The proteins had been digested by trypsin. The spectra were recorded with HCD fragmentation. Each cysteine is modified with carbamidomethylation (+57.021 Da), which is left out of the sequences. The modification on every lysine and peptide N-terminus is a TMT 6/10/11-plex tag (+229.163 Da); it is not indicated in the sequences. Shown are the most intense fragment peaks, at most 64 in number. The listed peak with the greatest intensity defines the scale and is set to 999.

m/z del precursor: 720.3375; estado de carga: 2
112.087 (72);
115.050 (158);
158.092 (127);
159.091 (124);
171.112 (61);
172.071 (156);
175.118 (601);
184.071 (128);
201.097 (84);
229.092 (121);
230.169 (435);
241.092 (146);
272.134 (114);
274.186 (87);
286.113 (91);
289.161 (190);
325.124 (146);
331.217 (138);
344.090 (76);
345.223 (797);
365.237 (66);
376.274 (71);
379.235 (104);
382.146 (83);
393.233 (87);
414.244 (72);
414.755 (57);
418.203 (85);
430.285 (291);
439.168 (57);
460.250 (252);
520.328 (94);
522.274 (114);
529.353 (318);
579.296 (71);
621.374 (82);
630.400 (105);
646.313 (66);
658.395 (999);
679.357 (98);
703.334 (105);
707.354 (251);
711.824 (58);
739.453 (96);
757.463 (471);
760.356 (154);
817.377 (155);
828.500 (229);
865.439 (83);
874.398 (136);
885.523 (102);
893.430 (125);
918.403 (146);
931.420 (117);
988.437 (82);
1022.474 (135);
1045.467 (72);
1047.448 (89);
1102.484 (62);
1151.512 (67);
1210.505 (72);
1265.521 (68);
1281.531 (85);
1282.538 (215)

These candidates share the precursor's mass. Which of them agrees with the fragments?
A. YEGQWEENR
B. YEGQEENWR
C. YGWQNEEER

Selected: A, YEGQWEENR. Matching b and y ions: 12 for A, 7 for B and 3 for C.

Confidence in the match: 90%
Peak annotations: 175.12 y1; 230.17 intact tag; 707.35 b4; 289.16 y2; 918.40 y7; 1022.47 b6; 158.09 y1-NH3; 893.43 b5; 159.09 imm(W); 272.13 y2-NH3; 522.27 b2; 679.36 a4; 1047.45 y8; 393.23 b1; 418.20 y3; 865.44 a5; 112.09 imm(R-NH3); 579.30 b3; 1151.51 b7; 365.24 a1; 711.82 precursor-NH3++